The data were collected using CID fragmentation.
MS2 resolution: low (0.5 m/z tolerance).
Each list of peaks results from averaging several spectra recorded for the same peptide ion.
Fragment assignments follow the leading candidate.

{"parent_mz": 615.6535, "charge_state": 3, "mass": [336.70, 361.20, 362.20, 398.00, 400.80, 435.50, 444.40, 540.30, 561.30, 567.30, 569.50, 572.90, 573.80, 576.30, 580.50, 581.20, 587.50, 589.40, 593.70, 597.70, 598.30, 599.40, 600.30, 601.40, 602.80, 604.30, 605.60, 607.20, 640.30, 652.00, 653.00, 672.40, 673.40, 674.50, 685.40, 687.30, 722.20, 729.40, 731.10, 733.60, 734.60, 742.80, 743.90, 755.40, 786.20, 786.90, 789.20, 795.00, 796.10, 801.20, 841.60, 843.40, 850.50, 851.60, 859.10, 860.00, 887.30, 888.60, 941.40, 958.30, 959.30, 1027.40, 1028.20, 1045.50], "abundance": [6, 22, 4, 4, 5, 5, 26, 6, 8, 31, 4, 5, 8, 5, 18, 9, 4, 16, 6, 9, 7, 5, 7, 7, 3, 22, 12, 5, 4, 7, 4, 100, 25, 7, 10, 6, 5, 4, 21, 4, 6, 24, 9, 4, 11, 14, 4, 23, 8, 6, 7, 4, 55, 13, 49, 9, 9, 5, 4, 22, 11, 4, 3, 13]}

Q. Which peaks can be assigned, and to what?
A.
361.20	y3
672.40	y6
336.70	y6^2+
444.40	y8^2+
581.20	y11^2+
652.00	y13^2+
731.10	y15^2+
795.00	y16^2+
859.10	y17^2+
843.40	b9
1045.50	b11
742.80	b15^2+
755.40	b8-NH3
941.40	b10-NH3
685.40	b7 or b14^2+
362.20	y3 iso1
673.40	y6 iso1

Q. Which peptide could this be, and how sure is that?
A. KQQSAAASADSKPVDVSR - very high

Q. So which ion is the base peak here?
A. Ion: y6. m/z: 672.40. Corresponds to the last 6 residues (PVDVSR), charge 1+.

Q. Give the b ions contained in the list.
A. b9, b11 and b15.

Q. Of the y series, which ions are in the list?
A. y3, y6, y8, y11, y13, y15, y16 and y17.

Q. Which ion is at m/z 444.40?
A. m/z 444.40 is identified as y8^2+, representing the last 8 residues (SKPVDVSR), charge 2+.